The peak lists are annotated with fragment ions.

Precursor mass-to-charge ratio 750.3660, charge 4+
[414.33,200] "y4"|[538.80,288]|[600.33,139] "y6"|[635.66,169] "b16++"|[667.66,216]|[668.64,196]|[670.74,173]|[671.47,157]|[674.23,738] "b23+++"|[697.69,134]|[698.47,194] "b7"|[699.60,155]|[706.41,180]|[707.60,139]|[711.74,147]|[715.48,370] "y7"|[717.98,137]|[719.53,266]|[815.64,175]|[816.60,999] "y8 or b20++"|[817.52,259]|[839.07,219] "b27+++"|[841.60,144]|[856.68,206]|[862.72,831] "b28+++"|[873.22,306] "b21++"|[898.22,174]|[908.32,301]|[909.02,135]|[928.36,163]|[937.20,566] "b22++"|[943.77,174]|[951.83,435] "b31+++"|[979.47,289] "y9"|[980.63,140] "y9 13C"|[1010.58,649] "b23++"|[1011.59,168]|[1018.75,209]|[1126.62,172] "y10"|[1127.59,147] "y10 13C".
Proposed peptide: RKPTSGAGGGGASGGAAGSM(ox)LQFYTDDAPGLK
Assignment confidence: 90%
Modifications: oxidation on M20 | Chemical formula: C126H200N38O45S | Monoisotopic mass: 2997.4250 Da | Precursor mass error: +3.3 ppm | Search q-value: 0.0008 | Protein match: Protein transport protein Sec61 subunit beta (At2g45070, P38389) | Residues: 21-52 | Precursor neutral mass: 2997.435 Da

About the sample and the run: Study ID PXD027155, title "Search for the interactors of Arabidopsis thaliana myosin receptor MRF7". This one is from Arabidopsis thaliana. Sample conditions: strain: Col-0; material: whole seedlings; genotype: overexpression of GFP-MRF7; treatment: GFP-Trap pull-down; time: 2 weeks; medium: half-strength MS agar; extract: GFP-Trap co-immunoprecipitate, in-gel trypsin digest. Digestion protease: trypsin. The measurements used LTQ Orbitrap Velos as the mass spectrometer and CID for fragmentation. Fragment m/z values are accurate only to about 0.5.